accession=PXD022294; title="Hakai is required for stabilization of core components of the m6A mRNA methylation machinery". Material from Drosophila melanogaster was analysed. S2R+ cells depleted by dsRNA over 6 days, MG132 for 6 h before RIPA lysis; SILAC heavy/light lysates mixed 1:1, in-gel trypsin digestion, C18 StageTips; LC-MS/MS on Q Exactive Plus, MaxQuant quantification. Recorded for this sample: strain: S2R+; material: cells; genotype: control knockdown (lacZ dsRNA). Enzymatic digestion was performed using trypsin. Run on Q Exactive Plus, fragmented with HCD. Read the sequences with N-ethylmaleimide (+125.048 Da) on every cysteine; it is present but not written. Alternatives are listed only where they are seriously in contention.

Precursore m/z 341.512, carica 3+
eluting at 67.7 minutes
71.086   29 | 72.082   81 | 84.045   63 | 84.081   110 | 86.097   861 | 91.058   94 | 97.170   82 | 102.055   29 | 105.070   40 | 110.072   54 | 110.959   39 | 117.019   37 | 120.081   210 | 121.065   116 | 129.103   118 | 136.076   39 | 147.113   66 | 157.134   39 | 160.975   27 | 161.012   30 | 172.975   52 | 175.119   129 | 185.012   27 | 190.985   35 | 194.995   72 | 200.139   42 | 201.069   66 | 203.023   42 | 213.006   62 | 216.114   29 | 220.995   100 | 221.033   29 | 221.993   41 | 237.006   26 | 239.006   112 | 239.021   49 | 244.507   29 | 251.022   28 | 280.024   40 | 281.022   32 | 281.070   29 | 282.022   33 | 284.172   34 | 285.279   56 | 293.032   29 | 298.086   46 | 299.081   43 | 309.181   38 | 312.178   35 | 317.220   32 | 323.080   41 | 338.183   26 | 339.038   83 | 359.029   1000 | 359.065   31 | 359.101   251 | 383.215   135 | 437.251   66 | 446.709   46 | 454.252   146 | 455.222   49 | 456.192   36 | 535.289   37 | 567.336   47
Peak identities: 86.097: Imm-L/I; 110.072: Imm-H; 175.119: y1; 284.172: y5 2+; 312.178: y2; 383.215: y3; 446.709: y7-NH3 2+; 454.252: y4; 455.222: y7 2+; 456.192: b3; 567.336: y5
Assignment: ICNLAAHR, secure
Formula: C43H71N15O12S; Intensity explained: 28%; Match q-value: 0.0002; From protein: Spectrin alpha chain (alpha-Spec, P13395); Location: 1697-1704; Observed mass: 1021.514 Da; Stretches of unproven order: C2-N3